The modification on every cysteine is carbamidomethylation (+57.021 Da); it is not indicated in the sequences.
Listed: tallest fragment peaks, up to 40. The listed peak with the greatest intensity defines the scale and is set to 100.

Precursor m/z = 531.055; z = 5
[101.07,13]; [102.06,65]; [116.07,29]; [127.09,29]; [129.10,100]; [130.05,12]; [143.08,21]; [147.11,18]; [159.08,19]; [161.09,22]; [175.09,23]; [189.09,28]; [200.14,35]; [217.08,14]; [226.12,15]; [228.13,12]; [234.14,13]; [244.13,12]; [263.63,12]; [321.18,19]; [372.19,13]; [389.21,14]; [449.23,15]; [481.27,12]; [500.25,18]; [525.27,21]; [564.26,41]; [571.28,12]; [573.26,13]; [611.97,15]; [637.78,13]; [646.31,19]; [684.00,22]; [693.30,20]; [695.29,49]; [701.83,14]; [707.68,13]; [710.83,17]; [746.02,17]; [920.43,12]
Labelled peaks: 481.27 = y8^2+ | 611.97 = y16^3+ | 684.00 = y18^3+ | 707.68 = y19^3+ | 189.09 = b2 | 161.09 = a2 | 101.07 = Q immonium | 102.06 = E immonium
Top candidate: STNLDASENTGNKQDDKSSDKQLR
Confidence: highly likely, 90%
Mods: none
Elemental formula: C104H175N35O46
Calculated mass: 2650.2430 Da
Explained intensity: 22%
Backbone bonds with an ion: 5 of 23
Observed mass: 2650.239 Da
Stretches of unproven order: S1-T2, N3-D5, S7-E8, N9-D16, K17-R24

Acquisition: The sample was taken from Homo sapiens. Sample conditions: method: strong cation exchange fractionation; extract: strong cation exchange peptide fraction; fraction: SCX fraction 4. Cleavage enzyme: trypsin. Precursors were fragmented using HCD.